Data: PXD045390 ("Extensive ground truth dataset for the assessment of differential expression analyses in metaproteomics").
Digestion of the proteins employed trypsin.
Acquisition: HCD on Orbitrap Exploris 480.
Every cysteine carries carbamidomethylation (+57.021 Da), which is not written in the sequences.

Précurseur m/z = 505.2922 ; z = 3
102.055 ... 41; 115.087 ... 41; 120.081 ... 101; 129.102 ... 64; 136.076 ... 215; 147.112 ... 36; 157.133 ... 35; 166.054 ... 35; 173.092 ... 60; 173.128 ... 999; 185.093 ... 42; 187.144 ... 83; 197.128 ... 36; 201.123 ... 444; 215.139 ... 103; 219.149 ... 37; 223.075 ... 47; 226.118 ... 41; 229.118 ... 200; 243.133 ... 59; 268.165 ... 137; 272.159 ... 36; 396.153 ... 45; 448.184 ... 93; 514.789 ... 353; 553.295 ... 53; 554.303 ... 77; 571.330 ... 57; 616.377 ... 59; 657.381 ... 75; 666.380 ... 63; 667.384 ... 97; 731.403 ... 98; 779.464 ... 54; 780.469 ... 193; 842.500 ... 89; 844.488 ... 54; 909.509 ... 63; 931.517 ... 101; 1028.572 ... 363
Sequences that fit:
- SLATLPSLDELRAK | 99%
Modified residues: none | Calculated mass: 1512.8512 Da | Matched intensity: 67% | Neutral mass: 1512.855 Da | Residues the ladder does not order: S1-L2, E10-A13
Fragment matches:
102.055 E immonium
129.102 y1-H2O
147.112 y1
173.092 internal AT
173.128 a2
185.093 internal PS
187.144 internal TL-CO
197.128 internal TL-H2O
201.123 b2
215.139 internal TL
229.118 internal LD
243.133 internal EL
272.159 b3
514.789 y9++
571.330 y10++
616.377 y5
731.403 y6
844.488 y7
931.517 y8
1028.572 y9